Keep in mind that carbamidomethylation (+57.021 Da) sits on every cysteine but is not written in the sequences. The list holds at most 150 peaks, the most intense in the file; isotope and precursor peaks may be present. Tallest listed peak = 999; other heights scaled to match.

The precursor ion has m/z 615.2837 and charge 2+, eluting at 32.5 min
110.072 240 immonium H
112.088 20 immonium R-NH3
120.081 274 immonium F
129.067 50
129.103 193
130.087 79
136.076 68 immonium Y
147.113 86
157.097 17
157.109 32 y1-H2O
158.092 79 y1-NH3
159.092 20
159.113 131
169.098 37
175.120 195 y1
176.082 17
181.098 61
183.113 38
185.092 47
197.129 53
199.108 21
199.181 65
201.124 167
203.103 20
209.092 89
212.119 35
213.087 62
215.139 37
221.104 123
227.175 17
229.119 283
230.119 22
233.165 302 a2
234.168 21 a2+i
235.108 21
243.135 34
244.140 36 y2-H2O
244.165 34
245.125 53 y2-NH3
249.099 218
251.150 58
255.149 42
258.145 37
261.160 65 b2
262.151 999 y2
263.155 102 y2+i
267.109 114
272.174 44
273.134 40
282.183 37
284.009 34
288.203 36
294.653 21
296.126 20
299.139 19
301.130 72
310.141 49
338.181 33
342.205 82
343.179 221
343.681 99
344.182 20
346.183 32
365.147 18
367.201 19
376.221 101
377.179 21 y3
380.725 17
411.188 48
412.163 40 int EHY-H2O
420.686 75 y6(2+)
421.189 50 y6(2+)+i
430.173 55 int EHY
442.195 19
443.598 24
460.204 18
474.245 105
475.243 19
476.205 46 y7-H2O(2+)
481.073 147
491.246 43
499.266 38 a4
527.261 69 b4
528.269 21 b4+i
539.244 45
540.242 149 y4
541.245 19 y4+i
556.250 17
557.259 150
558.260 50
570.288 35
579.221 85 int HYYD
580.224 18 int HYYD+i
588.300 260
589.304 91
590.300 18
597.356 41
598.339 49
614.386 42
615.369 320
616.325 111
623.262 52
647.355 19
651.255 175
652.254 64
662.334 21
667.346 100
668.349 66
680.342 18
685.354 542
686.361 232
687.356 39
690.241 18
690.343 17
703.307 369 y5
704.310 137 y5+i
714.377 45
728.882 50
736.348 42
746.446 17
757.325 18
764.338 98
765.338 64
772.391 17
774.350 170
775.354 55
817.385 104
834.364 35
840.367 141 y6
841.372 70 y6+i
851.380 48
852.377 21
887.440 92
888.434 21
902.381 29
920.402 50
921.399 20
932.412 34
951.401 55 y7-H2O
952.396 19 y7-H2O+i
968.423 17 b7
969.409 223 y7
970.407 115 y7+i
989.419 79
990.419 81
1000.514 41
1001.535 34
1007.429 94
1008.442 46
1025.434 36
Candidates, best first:
1) FIEHYYDSR	confident
PTMs: none
Precursor mass error: +1.3 ppm
Matched intensity: 36%
Bond coverage: 7 of 8
From protein: TBC1 domain family member 22A (TBC1D22A, Q8WUA7)
Location: 260-268
Species: Homo sapiens

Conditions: Biological source: Homo sapiens. The spectra were recorded with HCD fragmentation.